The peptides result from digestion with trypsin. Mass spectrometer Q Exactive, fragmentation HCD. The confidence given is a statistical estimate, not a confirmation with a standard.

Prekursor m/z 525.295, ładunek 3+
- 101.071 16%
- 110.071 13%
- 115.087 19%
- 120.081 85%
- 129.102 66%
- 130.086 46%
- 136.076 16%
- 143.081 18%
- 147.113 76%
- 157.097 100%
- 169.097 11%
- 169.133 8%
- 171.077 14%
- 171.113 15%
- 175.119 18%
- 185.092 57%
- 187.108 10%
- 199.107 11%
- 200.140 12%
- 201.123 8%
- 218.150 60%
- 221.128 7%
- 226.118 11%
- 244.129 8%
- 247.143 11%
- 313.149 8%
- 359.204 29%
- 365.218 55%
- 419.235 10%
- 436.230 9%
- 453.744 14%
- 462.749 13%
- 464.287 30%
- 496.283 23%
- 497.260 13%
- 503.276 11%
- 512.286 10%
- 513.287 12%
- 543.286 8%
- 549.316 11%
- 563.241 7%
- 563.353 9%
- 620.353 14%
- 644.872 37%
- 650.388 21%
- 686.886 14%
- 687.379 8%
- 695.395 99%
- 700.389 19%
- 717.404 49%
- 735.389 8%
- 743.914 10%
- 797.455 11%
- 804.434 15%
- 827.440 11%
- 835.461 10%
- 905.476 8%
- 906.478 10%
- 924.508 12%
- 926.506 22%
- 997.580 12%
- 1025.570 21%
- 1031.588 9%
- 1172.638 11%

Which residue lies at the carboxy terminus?
Lysine, i.e. K.

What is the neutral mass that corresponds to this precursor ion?
A neutral mass of 1572.863 Da follows from (m/z − 1.00728) × 3.

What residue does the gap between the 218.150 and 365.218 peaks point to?
The step is 147.068; phenylalanine (F) has residue mass 147.068 and matches it.

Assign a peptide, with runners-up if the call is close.
SPTTRPVGQSVVFAK (0.99)

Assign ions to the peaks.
[(101.071, "imm. Q"), (120.081, "imm. F"), (129.102, "y1-18"), (130.086, "y1-17"), (147.113, "y1"), (157.097, "a2"), (169.097, "SV-18 internal"), (171.113, "PT-28 internal"), (185.092, "b2"), (187.108, "SV internal"), (199.107, "PT internal"), (200.140, "y2-18"), (201.123, "y2-17"), (218.150, "y2"), (247.143, "VF internal"), (359.204, "TTR internal"), (365.218, "y3"), (453.744, "b9-18^2+"), (462.749, "b9^2+"), (464.287, "y4"), (496.283, "y14^3+"), (497.260, "b10-18^2+"), (543.286, "b5"), (563.353, "y5"), (644.872, "y12^2+"), (650.388, "y6"), (686.886, "y13-17^2+"), (695.395, "y13^2+"), (743.914, "y14^2+"), (835.461, "y8"), (906.478, "b9-18"), (1031.588, "y10")]